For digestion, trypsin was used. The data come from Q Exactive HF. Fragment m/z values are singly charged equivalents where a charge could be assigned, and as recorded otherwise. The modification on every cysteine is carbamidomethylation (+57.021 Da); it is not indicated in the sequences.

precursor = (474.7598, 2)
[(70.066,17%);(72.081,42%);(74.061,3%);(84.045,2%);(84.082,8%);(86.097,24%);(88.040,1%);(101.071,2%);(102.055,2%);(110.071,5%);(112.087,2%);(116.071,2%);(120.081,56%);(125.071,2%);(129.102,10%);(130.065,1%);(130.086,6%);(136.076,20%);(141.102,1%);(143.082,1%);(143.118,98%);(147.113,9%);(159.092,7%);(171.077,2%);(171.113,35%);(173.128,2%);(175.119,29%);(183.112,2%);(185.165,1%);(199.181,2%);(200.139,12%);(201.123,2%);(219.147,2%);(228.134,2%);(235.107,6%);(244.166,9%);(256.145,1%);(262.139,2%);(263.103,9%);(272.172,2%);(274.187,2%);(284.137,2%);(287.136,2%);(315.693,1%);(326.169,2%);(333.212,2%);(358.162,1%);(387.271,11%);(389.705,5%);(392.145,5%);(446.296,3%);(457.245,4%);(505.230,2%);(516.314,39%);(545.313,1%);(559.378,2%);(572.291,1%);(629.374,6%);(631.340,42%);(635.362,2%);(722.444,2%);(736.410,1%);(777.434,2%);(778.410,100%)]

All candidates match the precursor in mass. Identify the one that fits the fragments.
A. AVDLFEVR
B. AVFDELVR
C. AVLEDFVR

AVFDELVR, labeled B. b and y ions with a match: 5 for A, 8 for B and 5 for C.

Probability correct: 99%
Fragment matches: imm V (72.081) | imm E-H2O (84.045) | imm L/I (86.097) | imm D (88.040) | imm E (102.055) | imm R-NH3 (112.087) | imm F (120.081) | a2 (143.118) | b2 (171.113) | y1 (175.119) | int(FD-CO) (235.107) | int(FD) (263.103) | y2 (274.187) | int(DEL) (358.162) | y3 (387.271) | y6(2+) (389.705) | int(FDE) (392.145) | int(FDEL) (505.230) | y4 (516.314) | y5 (631.340) | y6 (778.410)